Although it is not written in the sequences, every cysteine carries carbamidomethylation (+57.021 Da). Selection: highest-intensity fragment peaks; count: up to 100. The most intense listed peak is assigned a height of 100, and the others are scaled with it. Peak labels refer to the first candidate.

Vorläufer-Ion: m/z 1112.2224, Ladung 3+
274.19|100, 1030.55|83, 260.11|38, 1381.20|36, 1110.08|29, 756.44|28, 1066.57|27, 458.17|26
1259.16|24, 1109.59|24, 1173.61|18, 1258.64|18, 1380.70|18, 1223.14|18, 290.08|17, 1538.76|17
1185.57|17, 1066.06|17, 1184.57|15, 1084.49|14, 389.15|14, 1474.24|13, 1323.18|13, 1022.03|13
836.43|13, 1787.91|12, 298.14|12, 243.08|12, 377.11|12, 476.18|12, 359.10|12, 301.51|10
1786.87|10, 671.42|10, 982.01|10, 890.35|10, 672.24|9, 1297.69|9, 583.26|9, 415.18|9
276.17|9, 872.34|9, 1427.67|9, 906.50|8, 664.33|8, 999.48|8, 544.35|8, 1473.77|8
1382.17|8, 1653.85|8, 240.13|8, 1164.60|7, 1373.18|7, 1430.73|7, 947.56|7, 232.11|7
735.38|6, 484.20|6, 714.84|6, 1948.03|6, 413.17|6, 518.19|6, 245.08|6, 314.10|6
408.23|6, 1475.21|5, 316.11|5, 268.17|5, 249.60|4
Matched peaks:
  274.19 y2
  1030.55 y18 2+
  260.11 b2
  1381.20 y25 2+ 13C
  1066.57 y19 2+ 13C
  458.17 b4-H2O
  1109.59 y20 2+
  1173.61 y21 2+
  1258.64 y23 2+
  1380.70 y25 2+
  1223.14 y22 2+
  290.08 internal CE
  1185.57 y10 13C
  1066.06 y19 2+
  1184.57 y10
  389.15 b3
  1323.18 y24 2+
  1022.03 y18-NH3 2+
  836.43 y7
  377.11 internal CES
  476.18 b4
  359.10 internal CES-H2O
  982.01 y17 2+
  890.35 b8
  415.18 internal VDEA
  872.34 b8-H2O
  664.33 y5
  999.48 y8
  1473.77 y27 2+
  1164.60 y21-H2O 2+
  232.11 a2
  735.38 y6
  245.08 internal DE
  408.23 internal PPGR
  316.11 internal DEA
Match: VCESVDEAVQSAPPGRIELIANYTAFQDVR (confidence 0.99)
Elemental formula: C144H228N40O49S | Theoretical neutral mass: 3333.6300 Da | Bonds covered: 18 of 29 | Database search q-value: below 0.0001 | Measured neutral mass: 3333.645 Da | Order taken from the database: V1-C2, P14-I20, A21-N22, F26-D28, V29-R30

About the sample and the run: The sample material stems from Streptomyces peucetius subsp. caesius. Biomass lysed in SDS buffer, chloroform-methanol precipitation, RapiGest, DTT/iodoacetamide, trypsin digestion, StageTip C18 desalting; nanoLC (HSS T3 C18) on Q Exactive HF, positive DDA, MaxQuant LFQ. Enzymatic digestion was performed using trypsin. MS/MS on Q Exactive HF, fragmentation by HCD.